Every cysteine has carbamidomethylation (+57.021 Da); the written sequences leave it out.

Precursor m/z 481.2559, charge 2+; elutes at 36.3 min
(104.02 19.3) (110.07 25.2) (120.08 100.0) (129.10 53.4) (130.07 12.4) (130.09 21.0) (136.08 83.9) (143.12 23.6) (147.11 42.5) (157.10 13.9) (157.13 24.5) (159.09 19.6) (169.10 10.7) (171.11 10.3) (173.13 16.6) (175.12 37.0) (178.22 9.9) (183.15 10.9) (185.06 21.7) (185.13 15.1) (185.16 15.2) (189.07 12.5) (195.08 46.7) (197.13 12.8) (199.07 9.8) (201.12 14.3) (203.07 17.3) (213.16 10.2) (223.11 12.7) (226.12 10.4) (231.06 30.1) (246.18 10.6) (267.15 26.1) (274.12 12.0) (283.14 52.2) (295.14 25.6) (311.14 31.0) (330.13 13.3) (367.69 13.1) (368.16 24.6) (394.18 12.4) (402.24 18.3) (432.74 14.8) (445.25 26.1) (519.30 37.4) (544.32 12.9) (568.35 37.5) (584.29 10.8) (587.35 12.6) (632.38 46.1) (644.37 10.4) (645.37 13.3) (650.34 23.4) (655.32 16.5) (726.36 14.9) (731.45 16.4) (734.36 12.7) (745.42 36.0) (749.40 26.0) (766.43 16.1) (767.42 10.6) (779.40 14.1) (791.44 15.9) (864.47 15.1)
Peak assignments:
y(1)-H2O: 129.10
y(1)-NH3: 130.09
y(1): 147.11
a(2): 203.07
b(2): 231.06
y(2): 246.18
b(3): 330.13
y(5): 519.30
y(6): 632.38
y(7): 731.45
Likeliest peptide: DDVLAMAVK
P(correct): 99%
Mods: none
Mass error: +2.3 ppm
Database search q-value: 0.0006
From protein: Zinc finger MYM-type protein 3 (ZMYM3, Q14202)
Residues: 976-984
Neutral mass: 960.497 Da
Order not fixed by the main ion series: A5-A7

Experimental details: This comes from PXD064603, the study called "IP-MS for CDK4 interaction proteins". The sample originates from Homo sapiens. The sample: strain: HEK-293T; material: cells; genotype: Flag empty vector; treatment: anti-Flag immunoprecipitation; time: 48 h after transfection; extract: Flag M2-agarose pull-down, SDS-PAGE. Enzyme: trypsin. Instrument: Orbitrap Fusion Lumos (fragmentation by HCD).